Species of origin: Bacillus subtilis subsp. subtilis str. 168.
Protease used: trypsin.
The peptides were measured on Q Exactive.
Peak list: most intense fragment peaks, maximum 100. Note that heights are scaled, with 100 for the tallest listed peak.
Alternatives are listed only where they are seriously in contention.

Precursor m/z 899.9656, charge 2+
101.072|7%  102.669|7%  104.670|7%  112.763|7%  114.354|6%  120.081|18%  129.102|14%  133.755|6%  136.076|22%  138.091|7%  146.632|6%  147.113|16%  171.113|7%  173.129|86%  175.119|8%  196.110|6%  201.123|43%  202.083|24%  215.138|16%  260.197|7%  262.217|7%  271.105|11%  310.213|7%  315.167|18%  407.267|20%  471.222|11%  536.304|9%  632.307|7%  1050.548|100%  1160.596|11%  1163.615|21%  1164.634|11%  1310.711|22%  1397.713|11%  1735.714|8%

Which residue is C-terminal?
That is lysine (K).

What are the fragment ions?
147.11 (y1+ +K); 260.20 (y2+ +L); 407.27 (y3+ +F); 536.30 (y4+ +E); 1050.55 (y9+); 1163.62 (y10+ +I); 1310.71 (y11+ +F); 1397.71 (y12+ +S); 201.12 (b2+ +TV); 315.17 (b3+ +N); 129.10 (y1-H2O+); 471.22 (b5-H2O+); 173.13 (a2+); 171.11 (IG internal); 202.08 (NS internal); 120.08 (Imm-F)

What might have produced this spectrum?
{"TVNSSFIGTNLEEFLK": 0.99}

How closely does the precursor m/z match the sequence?
Calculation gives m/z 899.9647, hence an error of +1.0 ppm.

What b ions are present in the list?
b2 and b3.